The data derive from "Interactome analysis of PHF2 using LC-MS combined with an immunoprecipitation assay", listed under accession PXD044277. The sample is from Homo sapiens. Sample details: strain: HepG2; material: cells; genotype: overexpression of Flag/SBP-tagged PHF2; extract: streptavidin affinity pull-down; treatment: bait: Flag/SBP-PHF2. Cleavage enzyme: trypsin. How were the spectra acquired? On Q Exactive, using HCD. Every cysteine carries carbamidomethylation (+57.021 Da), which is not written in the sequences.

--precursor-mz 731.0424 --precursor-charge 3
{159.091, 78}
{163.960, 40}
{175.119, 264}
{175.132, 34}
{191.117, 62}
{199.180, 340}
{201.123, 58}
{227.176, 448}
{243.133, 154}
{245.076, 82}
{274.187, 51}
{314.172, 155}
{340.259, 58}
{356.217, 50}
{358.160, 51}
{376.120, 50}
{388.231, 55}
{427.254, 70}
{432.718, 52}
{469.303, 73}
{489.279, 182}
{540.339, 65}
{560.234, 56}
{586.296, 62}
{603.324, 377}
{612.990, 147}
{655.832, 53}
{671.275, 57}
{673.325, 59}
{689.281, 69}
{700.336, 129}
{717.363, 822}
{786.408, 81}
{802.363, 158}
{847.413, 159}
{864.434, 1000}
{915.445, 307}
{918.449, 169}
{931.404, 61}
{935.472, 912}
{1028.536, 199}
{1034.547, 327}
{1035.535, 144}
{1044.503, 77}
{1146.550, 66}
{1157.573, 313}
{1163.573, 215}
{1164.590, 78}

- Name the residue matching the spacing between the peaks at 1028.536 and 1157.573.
  The difference is 129.037, which corresponds to glutamate (E), residue mass 129.043.

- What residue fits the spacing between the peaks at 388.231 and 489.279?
  Between the peaks lies a gap of 101.048, matching threonine (T), for which the residue mass is 101.048.

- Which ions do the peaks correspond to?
  175.119: y1
199.180: a2
227.176: b2
243.133: LE internal
245.076: DE internal
274.187: y2
314.172: LEA internal
340.259: b3
356.217: LLE internal
358.160: DEL internal
376.120: MDE internal
388.231: y3
427.254: LLEA internal
432.718: y7(2+)
469.303: b4
489.279: y4
540.339: b5
586.296: y5-NH3
603.324: y5
700.336: y6-NH3
717.363: y6
786.408: b7
847.413: y7-NH3
864.434: y7
915.445: b8
918.449: y8-NH3
935.472: y8
1028.536: b9
1034.547: y9
1146.550: y10-NH3
1157.573: b10
1163.573: y10

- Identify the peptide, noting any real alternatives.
  LLLEAMDELEVAFNNTNVR
How sure: near certain
Lower-ranked matches: none close

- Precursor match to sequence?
  The calculated value is m/z 731.0403, and the resulting error is +2.9 ppm.

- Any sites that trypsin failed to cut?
  No, none.

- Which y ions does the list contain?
  y1, y2, y3, y4, y5, y6, y7, y8, y9 and y10.